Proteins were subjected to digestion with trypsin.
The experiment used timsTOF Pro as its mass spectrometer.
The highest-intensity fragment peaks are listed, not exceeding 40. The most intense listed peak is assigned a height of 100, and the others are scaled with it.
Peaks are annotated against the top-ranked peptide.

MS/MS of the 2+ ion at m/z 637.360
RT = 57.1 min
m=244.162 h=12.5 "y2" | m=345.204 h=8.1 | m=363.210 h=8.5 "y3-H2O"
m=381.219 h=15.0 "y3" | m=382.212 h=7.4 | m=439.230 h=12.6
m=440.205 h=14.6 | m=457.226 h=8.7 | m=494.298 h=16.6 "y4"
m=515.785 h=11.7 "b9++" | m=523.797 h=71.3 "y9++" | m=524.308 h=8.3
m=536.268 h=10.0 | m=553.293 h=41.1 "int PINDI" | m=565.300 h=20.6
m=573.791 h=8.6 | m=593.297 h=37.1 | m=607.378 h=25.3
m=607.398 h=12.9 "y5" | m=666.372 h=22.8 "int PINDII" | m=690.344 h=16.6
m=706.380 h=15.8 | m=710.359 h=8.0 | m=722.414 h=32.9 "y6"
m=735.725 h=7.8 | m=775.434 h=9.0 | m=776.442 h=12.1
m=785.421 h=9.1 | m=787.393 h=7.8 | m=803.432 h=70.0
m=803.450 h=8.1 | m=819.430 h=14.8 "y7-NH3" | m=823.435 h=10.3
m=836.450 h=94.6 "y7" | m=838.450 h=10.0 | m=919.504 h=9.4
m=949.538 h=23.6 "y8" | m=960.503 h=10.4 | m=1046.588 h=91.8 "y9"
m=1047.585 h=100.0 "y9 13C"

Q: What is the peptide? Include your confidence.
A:
  NIPINDIIHPK (prob. 99%)

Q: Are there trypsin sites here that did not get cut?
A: No missed cleavages.

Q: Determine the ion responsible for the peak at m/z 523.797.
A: That's y9++ at m/z 523.797, in other words the last 9 residues (PINDIIHPK), charge 2+.

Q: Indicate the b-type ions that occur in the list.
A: b9.

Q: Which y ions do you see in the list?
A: y2, y3, y4, y5, y6, y7, y8 and y9.